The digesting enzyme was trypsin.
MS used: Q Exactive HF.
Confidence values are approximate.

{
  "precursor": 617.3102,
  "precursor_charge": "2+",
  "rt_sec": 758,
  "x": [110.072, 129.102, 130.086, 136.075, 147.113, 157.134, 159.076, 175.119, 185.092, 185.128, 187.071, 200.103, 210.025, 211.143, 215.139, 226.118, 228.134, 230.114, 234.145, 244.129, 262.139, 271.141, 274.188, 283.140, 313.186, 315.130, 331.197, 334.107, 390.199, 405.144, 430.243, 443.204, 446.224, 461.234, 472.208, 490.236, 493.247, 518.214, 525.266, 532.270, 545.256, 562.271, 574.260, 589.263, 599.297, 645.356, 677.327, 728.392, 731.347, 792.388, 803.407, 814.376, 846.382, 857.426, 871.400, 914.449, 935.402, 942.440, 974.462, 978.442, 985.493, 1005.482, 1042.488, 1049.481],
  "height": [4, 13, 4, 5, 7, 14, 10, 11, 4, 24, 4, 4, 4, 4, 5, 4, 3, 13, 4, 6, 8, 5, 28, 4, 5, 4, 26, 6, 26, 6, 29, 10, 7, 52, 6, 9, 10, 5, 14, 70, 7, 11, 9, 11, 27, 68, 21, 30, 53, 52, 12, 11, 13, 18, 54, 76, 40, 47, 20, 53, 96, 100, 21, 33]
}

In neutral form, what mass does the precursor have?
Neutral mass: 1232.606 Da; formula: (m/z − 1.00728) × 2.

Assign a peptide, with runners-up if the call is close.
LAAGEM[+15.9949]LAAGADK [almost certain, 99%]

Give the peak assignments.
y1-H2O 129.102; y1-NH3 130.086; y1 147.113; a2 157.134; b2 185.128; internal AAG 200.103; y2-H2O 244.129; y2 262.139; internal AAGA 271.141; b4 313.186; internal AGAD 315.130; internal GEM[+15.9949] 334.107; y4 390.199; internal AGEM[+15.9949] 405.144; y5 461.234; b6-CH4SO 525.266; y6 532.270; b6 589.263; y7 645.356; y8-CH4SO 728.392; y8 792.388; y10-CH4SO 914.449; y10 978.442; y11-CH4SO 985.493; y11 1049.481

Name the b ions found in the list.
b2, b4 and b6.

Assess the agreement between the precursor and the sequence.
m/z (calc) = 617.3108; error = -1.0 ppm.